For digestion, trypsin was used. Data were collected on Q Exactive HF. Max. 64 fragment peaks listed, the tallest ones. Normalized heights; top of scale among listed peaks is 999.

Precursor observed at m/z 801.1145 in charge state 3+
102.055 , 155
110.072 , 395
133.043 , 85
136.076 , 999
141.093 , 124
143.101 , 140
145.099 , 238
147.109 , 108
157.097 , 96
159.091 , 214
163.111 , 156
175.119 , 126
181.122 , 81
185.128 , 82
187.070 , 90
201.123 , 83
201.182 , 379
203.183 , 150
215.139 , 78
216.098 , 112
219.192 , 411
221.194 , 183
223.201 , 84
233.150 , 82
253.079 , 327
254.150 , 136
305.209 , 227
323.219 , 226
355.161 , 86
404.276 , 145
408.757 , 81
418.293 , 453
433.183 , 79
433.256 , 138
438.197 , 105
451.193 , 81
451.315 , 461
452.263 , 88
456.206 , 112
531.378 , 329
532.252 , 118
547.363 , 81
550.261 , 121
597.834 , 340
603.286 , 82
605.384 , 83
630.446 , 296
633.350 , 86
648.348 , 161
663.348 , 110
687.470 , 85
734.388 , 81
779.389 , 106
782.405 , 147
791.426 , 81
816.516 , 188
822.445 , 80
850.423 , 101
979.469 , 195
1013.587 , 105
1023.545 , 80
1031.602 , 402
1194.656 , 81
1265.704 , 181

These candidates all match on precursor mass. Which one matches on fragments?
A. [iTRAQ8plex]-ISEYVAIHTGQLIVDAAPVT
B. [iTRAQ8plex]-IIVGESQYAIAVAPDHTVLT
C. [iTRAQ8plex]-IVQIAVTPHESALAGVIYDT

Final answer: B, [iTRAQ8plex]-IIVGESQYAIAVAPDHTVLT.

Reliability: 99%
Fragment assignments: 136.076 is Y immonium, 418.293 is b1, 1031.602 is b7, 110.072 is H immonium, 531.378 is b2, 630.446 is b3, 816.516 is b5, 1265.704 is b9, 102.055 is y1-H2O, 782.405 is y7, 550.261 is internal PDHTV, 663.348 is internal PDHTVL, 1013.587 is b7-H2O, 687.470 is b4, 233.150 is y2, 1194.656 is b8, 451.193 is internal PDHT, 1023.545 is y10, 215.139 is y2-H2O